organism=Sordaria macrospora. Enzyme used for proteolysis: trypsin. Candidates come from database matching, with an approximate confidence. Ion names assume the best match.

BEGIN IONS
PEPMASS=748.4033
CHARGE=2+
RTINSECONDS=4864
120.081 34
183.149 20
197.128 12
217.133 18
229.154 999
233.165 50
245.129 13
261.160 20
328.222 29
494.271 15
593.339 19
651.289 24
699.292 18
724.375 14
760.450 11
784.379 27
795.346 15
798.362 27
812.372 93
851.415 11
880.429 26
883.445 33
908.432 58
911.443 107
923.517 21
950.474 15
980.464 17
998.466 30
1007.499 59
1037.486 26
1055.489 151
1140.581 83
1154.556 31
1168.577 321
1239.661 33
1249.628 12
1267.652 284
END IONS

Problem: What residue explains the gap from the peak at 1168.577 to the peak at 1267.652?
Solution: Delta = 99.075; match: valine (V) (residue mass 99.068).

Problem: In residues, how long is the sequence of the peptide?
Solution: 14 residues.

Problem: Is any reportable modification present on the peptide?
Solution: None.

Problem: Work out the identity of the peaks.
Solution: 229.154 y2, 328.222 y3, 261.160 b2, 812.372 b7, 911.443 b8, 998.466 b9, 1055.489 b10, 1168.577 b11, 1267.652 b12, 980.464 b9-H2O, 1037.486 b10-H2O, 1249.628 b12-H2O, 233.165 a2, 784.379 a7, 883.445 a8, 1140.581 a11, 1239.661 a12, 197.128 internal VP, 120.081 immonium F

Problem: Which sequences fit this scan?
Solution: IFGPEMHVSGIVPL, probability 99%

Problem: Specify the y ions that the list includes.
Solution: y2 and y3.

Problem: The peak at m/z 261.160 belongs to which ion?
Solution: m/z 261.160 is labelled b2, which refers to the first 2 residues (IF), charge 1+.

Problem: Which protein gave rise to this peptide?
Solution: ATP citrate synthase (acl2, A0A8S8ZNP2), residues 457 to 470.

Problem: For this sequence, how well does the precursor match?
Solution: The m/z should be 748.4025 in theory, so the error is +1.1 ppm.